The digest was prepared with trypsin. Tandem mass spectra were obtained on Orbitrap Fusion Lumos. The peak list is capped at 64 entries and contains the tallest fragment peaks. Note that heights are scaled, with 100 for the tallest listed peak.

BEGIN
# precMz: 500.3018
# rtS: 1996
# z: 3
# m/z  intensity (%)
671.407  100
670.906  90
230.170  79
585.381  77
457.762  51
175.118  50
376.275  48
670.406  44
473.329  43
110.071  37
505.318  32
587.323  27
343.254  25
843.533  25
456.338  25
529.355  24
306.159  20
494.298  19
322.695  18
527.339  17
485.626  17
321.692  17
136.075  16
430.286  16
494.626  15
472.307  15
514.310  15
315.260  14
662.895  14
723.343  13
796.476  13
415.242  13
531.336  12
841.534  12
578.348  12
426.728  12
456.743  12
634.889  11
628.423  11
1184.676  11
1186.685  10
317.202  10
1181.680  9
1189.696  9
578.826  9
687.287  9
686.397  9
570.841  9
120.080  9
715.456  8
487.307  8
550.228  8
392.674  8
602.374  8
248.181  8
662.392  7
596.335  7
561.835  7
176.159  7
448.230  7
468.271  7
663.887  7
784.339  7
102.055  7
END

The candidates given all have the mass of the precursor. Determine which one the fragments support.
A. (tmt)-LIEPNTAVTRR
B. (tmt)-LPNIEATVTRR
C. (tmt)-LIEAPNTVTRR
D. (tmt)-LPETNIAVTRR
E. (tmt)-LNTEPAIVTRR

Choice A, (tmt)-LIEPNTAVTRR. Matching the b and y ions to the spectrum gives 10 for A, 6 for B, 8 for C, 8 for D and 6 for E.

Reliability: high, 99%
Matched peaks: 102.055 is immonium E | 175.118 is y1+ | 230.170 is intact tag | 315.260 is a1+ | 343.254 is b1+ | 415.242 is y3-NH3+ | 456.338 is b2+ | 457.762 is y8++ | 494.298 is precursor-H2O+++ | 494.626 is precursor-NH3+++ | 514.310 is y4-NH3+ | 531.336 is y4+ | 578.826 is y10++ | 585.381 is b3+ | 602.374 is y5+ | 662.895 is b10++ | 686.397 is y6-NH3+ | 796.476 is b5+